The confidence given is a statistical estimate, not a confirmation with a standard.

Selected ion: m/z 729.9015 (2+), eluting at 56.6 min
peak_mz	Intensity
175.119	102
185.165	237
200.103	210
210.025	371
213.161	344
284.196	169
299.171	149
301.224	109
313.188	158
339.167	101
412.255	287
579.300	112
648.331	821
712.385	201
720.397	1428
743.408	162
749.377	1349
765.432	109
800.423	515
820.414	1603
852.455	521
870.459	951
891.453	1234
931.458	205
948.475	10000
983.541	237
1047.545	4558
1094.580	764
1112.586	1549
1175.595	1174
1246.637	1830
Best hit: VLAQVGAATGSSLER - 99%
Mods: none | Chemical formula: C61H107N19O22 | Monoisotopic mass: 1457.7838 Da | Mass error: +3.2 ppm | Bond coverage: 9 of 14 | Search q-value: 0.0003 | Protein match: EF-hand domain-containing protein (CHLRE_15g641250v5, A8JHJ4) | Taxon: Chlamydomonas reinhardtii | Neutral mass: 1457.788 Da | Stretches of unproven order: V1-L2, G10-E14
Explained peaks:
175.119  y(1)
185.165  a(2)
200.103  int AQ
213.161  b(2)
284.196  b(3)
299.171  int AQV
313.188  int LAQ
412.255  b(4)
579.300  y(12)-H2O++
648.331  y(6)
749.377  y(7)
820.414  y(8)
891.453  y(9)
948.475  y(10)
1047.545  y(11)
1175.595  y(12)
1246.637  y(13)

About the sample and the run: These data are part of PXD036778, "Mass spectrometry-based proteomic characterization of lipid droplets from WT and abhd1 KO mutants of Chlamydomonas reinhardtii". Sample from Chlamydomonas reinhardtii. Lipid droplets were isolated from nitrogen-starved Chlamydomonas reinhardtii wild type and two abhd1 insertional knockout mutants. Label-free proteomics compares the LD protein composition between the mutants and wild type, with three replicates each. Conditions of this sample: material: isolated lipid droplets; treatment: nitrogen starvation; genotype: abhd1-2 knockout. Digestion enzyme: trypsin. Analysis was carried out on Q Exactive HF.